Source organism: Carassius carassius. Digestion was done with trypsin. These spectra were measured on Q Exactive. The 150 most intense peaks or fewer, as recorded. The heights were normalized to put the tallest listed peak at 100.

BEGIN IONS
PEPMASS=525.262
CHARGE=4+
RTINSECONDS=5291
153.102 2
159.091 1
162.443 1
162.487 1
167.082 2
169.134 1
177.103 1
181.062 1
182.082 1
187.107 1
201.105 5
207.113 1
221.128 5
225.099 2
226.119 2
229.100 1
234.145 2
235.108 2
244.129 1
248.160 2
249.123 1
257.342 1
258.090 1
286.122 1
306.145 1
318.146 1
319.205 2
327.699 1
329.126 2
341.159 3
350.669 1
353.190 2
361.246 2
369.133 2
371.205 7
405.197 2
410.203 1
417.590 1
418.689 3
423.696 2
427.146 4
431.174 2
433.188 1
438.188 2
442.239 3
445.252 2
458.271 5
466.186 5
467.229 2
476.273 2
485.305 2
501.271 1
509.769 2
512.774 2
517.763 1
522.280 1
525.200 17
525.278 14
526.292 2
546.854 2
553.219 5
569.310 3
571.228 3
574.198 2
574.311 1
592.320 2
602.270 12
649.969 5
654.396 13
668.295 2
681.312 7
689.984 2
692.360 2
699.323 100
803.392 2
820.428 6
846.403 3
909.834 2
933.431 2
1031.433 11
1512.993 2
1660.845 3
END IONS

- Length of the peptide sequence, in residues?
  18 residues in total.

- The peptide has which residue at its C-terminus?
  K (lysine).

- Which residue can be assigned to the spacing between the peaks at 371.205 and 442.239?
  The two peaks differ by 71.034; this matches alanine (A), residue mass 71.037.

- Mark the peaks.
  y2+: 234.145
y3+: 371.205
y4+: 442.239
y5+: 602.270
y6+: 699.323
y7+: 846.403
y7++: 423.696
y8+: 933.431
b2+: 244.129
b4+: 485.305
b4+++: 162.443
b9++: 509.769
y3-H2O+: 353.190
y3-H2O++: 177.103
y6-H2O+: 681.312
y6-H2O++: 341.159
b2-H2O+: 226.119
b10-H2O++: 574.311
int(PM-CO): 201.105
int(FS-CO): 207.113
int(FT-CO): 221.128
int(HS): 225.099
int(PM): 229.100
int(FS): 235.108
int(FT): 249.123
int(PC[Carbamidomethyl]): 258.090
int(PMG): 286.122
int(GFT): 306.145
int(PC[Carbamidomethyl]A): 329.126
int(C[Carbamidomethyl]AH): 369.133
int(PMGF): 433.188
int(PC[Carbamidomethyl]AH): 466.186
int(PC[Carbamidomethyl]AHS): 553.219

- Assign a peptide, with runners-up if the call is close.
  {"DKKLPMGFTFSFPC[Carbamidomethyl]AHSK": "high"}

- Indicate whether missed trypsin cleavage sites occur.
  The number of missed sites is 2: after K2 and K3.